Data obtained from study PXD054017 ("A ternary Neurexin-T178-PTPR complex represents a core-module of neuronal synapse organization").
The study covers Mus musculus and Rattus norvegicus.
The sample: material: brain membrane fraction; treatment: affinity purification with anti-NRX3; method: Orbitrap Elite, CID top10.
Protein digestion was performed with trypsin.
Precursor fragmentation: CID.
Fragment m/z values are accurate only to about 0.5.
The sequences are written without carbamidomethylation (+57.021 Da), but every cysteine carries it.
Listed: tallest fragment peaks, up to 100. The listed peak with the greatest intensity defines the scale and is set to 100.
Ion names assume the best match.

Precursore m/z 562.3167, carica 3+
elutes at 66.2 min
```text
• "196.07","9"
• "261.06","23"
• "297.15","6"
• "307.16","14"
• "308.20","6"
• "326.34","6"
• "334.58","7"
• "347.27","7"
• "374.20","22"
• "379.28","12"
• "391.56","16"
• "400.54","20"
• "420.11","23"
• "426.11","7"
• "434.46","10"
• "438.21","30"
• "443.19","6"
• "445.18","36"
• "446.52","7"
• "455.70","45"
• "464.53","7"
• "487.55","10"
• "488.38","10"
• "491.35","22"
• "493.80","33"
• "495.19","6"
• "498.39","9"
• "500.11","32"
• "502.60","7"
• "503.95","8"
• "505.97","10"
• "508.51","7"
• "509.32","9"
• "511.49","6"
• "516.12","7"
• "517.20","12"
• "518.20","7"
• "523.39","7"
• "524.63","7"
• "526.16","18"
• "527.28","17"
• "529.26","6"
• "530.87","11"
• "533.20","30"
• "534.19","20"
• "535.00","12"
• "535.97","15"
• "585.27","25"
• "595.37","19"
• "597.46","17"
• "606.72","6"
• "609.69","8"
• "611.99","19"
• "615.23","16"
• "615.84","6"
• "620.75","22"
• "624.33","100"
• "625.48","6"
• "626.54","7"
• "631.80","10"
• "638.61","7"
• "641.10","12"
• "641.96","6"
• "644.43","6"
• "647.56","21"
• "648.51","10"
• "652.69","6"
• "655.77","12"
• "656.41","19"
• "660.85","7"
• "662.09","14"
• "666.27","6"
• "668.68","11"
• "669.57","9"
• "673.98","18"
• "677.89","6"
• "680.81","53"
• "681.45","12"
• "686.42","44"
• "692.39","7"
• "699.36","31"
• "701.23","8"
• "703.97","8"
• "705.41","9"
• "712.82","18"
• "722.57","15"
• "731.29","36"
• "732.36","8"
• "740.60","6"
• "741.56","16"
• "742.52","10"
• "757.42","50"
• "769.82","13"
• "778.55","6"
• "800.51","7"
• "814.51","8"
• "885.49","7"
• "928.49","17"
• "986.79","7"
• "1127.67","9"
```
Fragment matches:
m/z 261.06: y3
m/z 297.15: a3
m/z 307.16: b3-H2O
m/z 374.20: y4
m/z 379.28: y8(2+)
m/z 438.21: b4
m/z 443.19: y9(2+)
m/z 445.18: y5
m/z 455.70: b8-H2O(2+)
m/z 491.35: b9-H2O(2+)
m/z 493.80: y10(2+)
m/z 500.11: b9(2+)
m/z 585.27: b5
m/z 611.99: b11-H2O(2+)
m/z 620.75: b11(2+)
m/z 624.33: y12(2+)
m/z 656.41: b12(2+)
m/z 680.81: y13(2+)
m/z 686.42: y7
m/z 699.36: b6
m/z 712.82: b13(2+)
m/z 722.57: y14(2+)
m/z 741.56: b14(2+)
m/z 757.42: y8
m/z 769.82: b15(2+) or y15-H2O(2+)
m/z 800.51: b7
m/z 885.49: y9
m/z 928.49: b8
m/z 1127.67: b10
Best candidate: QLT[-18.0106]IFNTQAQIAIGGK - probable
Bond coverage: 13 of 15; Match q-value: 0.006; Stretches of unproven order: Q1-L2, G15-K16